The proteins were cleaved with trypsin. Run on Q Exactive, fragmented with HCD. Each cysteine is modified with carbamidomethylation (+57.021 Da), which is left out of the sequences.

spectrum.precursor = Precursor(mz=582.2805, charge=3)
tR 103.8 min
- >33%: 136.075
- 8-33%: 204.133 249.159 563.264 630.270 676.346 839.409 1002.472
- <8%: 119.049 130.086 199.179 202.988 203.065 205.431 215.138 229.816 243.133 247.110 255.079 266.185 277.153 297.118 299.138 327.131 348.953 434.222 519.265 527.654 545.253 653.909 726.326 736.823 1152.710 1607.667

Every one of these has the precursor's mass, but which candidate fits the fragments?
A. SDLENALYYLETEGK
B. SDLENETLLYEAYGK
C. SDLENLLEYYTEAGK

Candidate A, SDLENALYYLETEGK.

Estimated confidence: 99%
Ion assignments: y2 204.133, y4 434.222, y5 563.264, y6 676.346, y7 839.409, y8 1002.472, b2 203.065, b6 630.270, y1-NH3 130.086, y5-H2O 545.253, b7-NH3 726.326, internal-LE-CO 215.138, internal-LE 243.133, internal-LY-CO 249.159, internal-LY 277.153, internal-YY-CO 299.138, internal-YY 327.131, immonium Y 136.075